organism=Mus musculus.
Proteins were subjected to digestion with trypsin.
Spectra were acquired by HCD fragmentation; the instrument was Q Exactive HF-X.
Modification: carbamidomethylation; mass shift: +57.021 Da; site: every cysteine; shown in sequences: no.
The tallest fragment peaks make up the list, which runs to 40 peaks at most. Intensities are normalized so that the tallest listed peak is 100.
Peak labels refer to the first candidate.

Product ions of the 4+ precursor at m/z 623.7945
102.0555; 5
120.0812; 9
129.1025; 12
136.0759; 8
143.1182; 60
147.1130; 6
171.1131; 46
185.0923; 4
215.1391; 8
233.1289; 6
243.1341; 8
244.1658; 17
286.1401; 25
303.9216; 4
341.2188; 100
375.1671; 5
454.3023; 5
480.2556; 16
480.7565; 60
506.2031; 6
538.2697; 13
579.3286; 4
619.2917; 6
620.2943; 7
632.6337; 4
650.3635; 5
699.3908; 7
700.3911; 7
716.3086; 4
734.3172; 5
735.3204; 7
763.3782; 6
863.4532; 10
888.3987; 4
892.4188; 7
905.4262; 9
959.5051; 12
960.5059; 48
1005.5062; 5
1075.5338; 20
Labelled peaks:
579.3286: y4
650.3635: y5 +A
716.3086: b6
619.2917: precursor-H2O++++
102.0555: immonium E
120.0812: immonium F
136.0759: immonium Y
Leading candidate: TADHQYMEGFKYELEAFKER, 0.60
Observed mass: 2491.149 Da
Likely co-fragmented peptide: GLDPYNMLPPK, 2+, precursor 622.82. Ions: y1 147.1130, b2 171.1131, y2 244.1658, b3 286.1401, y3 341.2188, y4 454.3023, y6 699.3908, y8 959.5051